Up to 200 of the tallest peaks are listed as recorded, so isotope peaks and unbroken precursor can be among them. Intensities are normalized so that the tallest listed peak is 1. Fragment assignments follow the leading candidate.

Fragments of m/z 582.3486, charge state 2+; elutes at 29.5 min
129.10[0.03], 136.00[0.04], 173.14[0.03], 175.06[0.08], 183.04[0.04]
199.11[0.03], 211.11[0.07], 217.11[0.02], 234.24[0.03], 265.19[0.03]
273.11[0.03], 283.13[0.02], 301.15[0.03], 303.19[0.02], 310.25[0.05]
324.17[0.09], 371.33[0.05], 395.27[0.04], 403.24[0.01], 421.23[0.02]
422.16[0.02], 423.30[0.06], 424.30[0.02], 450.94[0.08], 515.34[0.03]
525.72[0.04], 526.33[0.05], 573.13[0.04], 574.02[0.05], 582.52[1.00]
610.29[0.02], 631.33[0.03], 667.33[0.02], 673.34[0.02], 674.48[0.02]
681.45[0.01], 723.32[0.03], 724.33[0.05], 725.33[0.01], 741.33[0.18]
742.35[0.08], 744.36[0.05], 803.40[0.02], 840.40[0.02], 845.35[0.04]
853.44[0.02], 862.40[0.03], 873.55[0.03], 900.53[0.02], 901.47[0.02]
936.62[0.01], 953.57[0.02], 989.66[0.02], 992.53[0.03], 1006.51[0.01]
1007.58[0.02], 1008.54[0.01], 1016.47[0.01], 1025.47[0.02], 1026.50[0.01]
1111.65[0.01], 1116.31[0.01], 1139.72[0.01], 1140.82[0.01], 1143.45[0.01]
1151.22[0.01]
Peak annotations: y1 = 175.06, y4 = 515.34, y6 = 741.33, y6(2+) = 371.33, y7 = 840.40, y8 = 953.57, y9(2+) = 525.72, b2 = 211.11, b3 = 324.17, b4 = 423.30, b9 = 989.66, y6-H2O = 723.32, y6-NH3 = 724.33, y8-NH3 = 936.62, b6-H2O = 631.33, a2 = 183.04, a4 = 395.27, b4 iso1 = 424.30, y6-NH3 iso1 = 725.33, y6 iso1 = 742.35
Best match: LPLVPESPRR
Match probability: 0.99
Formula: C52H90N16O14
Intensity explained: 32%
Backbone bonds with an ion: 6 of 9
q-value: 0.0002
From protein: Zinc finger C3HC-type protein 1 (ZC3HC1, Q86WB0)
Residues: 315-324
Organism: Homo sapiens
Measured neutral mass: 1162.683 Da
Residues the ladder does not order: P5-E6, S7-R9

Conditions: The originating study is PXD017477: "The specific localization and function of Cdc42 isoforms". Source species: Homo sapiens. The sample: strain: HEK; material: cell lysate; extract: GFP-Trap immunoprecipitation, on-bead trypsin/LysC digest; time: 2 days after transfection. The protein sample was treated with trypsin for digestion. The instrument in this experiment was Orbitrap Fusion; ions were fragmented by HCD. Low-resolution MS/MS; allow 0.5 m/z on fragment masses.